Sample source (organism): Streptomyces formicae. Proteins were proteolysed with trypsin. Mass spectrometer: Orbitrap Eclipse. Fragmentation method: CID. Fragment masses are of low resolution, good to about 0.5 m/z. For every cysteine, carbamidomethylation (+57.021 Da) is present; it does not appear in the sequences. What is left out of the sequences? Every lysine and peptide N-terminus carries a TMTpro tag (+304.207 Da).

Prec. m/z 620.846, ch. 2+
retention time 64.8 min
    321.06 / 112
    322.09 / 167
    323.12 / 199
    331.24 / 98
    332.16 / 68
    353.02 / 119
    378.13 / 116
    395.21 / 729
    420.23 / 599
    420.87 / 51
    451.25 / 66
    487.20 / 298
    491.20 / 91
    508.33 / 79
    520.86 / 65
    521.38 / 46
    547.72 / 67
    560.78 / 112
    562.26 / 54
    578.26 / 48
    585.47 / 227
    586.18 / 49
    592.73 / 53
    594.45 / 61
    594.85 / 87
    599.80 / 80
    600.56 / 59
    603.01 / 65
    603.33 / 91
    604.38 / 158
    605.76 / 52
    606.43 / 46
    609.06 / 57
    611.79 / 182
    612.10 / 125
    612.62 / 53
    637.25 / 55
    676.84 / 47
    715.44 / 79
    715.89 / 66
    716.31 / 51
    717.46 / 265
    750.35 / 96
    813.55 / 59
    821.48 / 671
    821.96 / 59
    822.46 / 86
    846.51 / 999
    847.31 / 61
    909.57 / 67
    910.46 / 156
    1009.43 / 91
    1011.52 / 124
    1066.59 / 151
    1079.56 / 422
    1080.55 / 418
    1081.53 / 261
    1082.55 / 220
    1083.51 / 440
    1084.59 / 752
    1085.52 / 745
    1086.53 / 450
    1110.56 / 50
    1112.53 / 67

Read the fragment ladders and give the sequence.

The precursor appears at m/z 620.846 with charge 2+; its neutral mass is 1239.677 Da.

y ions in order from the C-terminus, measured from water plus a proton (19.018):
y? 395.21: +376.19 = an unread stretch
y? 637.25: +242.04 = a gap that could be E + L/I, or N + Q
y? 750.35: +113.10 = L/I
y? 821.48: +71.13 = A
Taking the last y ion from MH+ leaves 419.20 = D with the terminal +304.21

b ladder as read from the N-terminus, with a proton (1.007) as the base:
b1 420.23: +419.22 = D with the terminal +304.21
b2 491.20: +70.97 = A
b3 604.38: +113.18 = L/I
b4 717.46: +113.08 = L/I
b5 846.51: +129.05 = E
b6 1009.43: +162.92 = Y
b7 1066.59: +57.16 = G
Subtracting water and the last b ion from MH+: 156.08 = R

Record: peptide DALLEYGR, matched; mass 1239.678 Da, calculated. The mass differences alone cannot distinguish L from I.

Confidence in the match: firm, 99%
Peak assignments:
* 846.51 = b_5
* 395.21 = y_3
* 821.48 = y_7
* 420.23 = b_1
* 717.46 = b_4
* 611.79 = prec-H2O++
* 604.38 = b_3
* 1066.59 = b_7
* 378.13 = y_3-NH3
* 750.35 = y_6
* 491.20 = b_2
* 1009.43 = b_6
* 847.31 = b_5 isotope
* 637.25 = y_5